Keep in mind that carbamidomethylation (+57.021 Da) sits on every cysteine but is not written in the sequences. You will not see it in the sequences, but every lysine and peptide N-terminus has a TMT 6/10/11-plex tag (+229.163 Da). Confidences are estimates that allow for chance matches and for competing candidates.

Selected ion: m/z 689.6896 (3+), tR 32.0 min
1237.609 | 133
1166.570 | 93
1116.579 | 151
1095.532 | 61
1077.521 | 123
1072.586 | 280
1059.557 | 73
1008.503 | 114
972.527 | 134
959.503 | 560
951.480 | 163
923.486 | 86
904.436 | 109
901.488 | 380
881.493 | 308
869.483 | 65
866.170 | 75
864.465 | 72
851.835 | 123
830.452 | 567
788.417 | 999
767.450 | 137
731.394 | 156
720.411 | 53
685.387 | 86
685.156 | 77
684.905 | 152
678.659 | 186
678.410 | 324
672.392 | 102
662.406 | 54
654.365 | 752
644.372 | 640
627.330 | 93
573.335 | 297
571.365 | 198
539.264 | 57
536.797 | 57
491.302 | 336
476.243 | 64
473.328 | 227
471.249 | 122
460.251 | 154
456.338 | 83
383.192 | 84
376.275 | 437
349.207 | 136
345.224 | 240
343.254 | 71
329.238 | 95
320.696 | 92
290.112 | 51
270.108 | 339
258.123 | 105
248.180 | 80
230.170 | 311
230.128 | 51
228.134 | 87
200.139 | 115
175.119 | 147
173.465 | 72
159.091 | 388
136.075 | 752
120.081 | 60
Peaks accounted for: {"788.417": "b5+", "136.075": "imm(Y)", "644.372": "y6+", "830.452": "y7+", "159.091": "imm(W)", "901.488": "y8+", "230.170": "tag ion", "573.335": "y5+", "345.224": "y3+", "571.365": "b3+", "951.480": "b6+", "731.394": "b4+", "460.251": "y4+", "1116.579": "y11+", "175.119": "y1+", "972.527": "y9+", "1237.609": "b10+", "1077.521": "b8-H2O+", "1008.503": "b7+", "258.123": "int. AW", "1166.570": "b9+", "923.486": "a6+", "456.338": "b2+", "1059.557": "y10+", "343.254": "b1+", "1095.532": "b8+", "230.128": "int. AW-CO"}
Sequence: ILDCGYGSAAWAIDVAR, probability 99%
PTMs: only the fixed ones; Chemical formula: C89[13C]4H144N23[15N]O27S; Intensity explained: 52%; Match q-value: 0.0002; Protein match: S-adenosyl-L-methionine-dependent methyltransferase (CTHT_0029470, G0S859); Location: 74-90; Protein's organism: Chaetomium thermophilum
Another precursor seems to contribute: VYPTPGDLINIYDK, charge 3, m/z 689.39; its peaks: y1+ 376.275, y2+ 491.302, y3+ 654.365, y4+ 767.450, y5+ 881.493, b7+ 959.503, b8+ 1072.586

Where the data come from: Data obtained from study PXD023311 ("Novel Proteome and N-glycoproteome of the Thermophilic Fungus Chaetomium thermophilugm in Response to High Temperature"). The sample was prepared from Thermochaetoides thermophila. The peptides result from digestion with trypsin. Peptides were fragmented with HCD and the spectra were recorded on Q Exactive Plus.